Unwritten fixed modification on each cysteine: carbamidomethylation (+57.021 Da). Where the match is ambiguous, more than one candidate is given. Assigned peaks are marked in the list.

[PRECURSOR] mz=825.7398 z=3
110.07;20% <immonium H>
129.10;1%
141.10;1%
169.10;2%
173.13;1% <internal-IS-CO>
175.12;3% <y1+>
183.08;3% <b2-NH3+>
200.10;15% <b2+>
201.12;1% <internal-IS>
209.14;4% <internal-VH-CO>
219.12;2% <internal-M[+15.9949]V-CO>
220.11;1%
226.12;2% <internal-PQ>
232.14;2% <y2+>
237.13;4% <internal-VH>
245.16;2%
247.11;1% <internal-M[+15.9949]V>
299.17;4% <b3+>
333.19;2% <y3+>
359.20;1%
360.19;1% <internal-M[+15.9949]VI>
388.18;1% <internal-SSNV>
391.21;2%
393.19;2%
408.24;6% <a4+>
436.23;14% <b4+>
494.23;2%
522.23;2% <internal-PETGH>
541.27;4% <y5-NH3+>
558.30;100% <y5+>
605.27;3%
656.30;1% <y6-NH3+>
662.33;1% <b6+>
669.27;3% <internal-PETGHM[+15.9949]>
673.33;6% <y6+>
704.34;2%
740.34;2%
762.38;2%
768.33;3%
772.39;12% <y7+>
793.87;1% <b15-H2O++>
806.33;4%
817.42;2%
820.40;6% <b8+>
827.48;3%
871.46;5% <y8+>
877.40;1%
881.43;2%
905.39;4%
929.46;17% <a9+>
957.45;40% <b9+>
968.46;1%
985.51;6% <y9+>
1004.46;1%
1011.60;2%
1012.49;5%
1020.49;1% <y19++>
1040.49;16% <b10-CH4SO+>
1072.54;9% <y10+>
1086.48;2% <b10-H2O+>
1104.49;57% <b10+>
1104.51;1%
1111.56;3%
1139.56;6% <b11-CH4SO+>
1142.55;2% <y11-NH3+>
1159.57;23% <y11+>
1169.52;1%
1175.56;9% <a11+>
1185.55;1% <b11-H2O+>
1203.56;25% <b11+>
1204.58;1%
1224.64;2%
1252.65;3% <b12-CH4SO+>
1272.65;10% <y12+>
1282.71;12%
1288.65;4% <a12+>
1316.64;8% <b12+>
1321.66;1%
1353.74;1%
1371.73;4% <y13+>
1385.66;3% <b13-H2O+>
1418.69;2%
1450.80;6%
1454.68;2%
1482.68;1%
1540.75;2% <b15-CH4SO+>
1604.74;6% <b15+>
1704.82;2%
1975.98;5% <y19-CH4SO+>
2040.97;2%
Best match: AQVHPETGHM[+15.9949]VISSNVVDPQTGR (secure)
Formula: C103H167N33O36S; Precursor mass error: +0.1 ppm; Share of listed intensity explained: 84%; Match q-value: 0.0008; Observed mass: 2474.198 Da; Order not fixed by the main ion series: A1-Q2, P5-E6, T7-G8, P19-Q20

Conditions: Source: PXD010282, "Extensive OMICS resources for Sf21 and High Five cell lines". Species listed for the study: Spodoptera frugiperda and Trichoplusia ni. Sample details: strain: Sf21; material: cells; extract: tryptic peptides, high pH reversed-phase prefractionated; method: MaxQuant Andromeda peak list, HCD FTMS. The digesting enzyme was trypsin. The peak lists were processed by MaxQuant, which moves fragments of known charge to their 1+ m/z.